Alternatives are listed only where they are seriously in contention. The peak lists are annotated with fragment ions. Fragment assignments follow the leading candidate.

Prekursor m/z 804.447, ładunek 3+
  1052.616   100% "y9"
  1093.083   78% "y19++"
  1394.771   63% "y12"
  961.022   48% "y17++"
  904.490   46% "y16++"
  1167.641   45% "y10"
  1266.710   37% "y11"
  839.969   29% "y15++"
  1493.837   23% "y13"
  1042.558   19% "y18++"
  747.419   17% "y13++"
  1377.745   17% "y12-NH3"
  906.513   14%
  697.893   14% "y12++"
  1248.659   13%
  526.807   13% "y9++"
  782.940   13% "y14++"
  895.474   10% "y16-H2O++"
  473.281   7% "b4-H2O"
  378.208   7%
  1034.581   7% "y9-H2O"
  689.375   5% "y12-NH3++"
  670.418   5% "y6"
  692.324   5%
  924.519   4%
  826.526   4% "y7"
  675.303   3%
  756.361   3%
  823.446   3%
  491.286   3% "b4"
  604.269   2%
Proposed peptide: LITYLENAVQVDPERPVLVDK
Posterior probability: 99%
Elemental formula: C109H179N27O34
Theoretical neutral mass: 2410.3108 Da
Explained intensity: 92%
Bonds covered: 13 of 20
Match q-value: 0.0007
Measured neutral mass: 2410.319 Da
Stretches of unproven order: P13-E14, P16-K21

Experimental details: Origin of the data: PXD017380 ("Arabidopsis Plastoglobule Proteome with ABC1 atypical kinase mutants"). Source organism: Arabidopsis thaliana. The digestion used trypsin. The mass spectrometer was Q Exactive.